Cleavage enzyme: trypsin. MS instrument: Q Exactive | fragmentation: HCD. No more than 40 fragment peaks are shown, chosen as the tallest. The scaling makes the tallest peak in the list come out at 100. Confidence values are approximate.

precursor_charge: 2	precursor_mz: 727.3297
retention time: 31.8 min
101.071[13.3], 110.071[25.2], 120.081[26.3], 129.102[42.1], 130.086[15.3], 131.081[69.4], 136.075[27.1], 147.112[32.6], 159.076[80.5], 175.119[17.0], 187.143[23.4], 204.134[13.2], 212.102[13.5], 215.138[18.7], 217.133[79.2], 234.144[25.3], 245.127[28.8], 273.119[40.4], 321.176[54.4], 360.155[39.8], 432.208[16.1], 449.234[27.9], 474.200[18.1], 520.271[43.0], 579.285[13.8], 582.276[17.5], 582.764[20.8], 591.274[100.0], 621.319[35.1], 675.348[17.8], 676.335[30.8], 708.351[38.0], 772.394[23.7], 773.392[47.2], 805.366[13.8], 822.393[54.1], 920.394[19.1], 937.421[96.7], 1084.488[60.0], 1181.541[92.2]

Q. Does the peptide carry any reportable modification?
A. No, none to report.

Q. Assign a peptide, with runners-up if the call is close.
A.
  SANPFDNSTAQSSK [99%]

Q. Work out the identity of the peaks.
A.
y1 +K	147.112
y2 +S	234.144
y3 +S	321.176
y4 +Q	449.234
y5 +A	520.271
y6 +T	621.319
y7 +S	708.351
y8 +N	822.393
y9 +D	937.421
y10 +F	1084.488
y11 +P	1181.541
y11^2+	591.274
b2 +SA	159.076
b3 +N	273.119
y1-H2O	129.102
y1-NH3	130.086
y4-NH3	432.208
y8-NH3	805.366
y9-NH3	920.394
y11-NH3^2+	582.764
a2	131.081
a3	245.127
NP internal	212.102
PFD internal	360.155
NPFD internal	474.200
Q immonium	101.071
F immonium	120.081

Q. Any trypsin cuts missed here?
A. None were missed.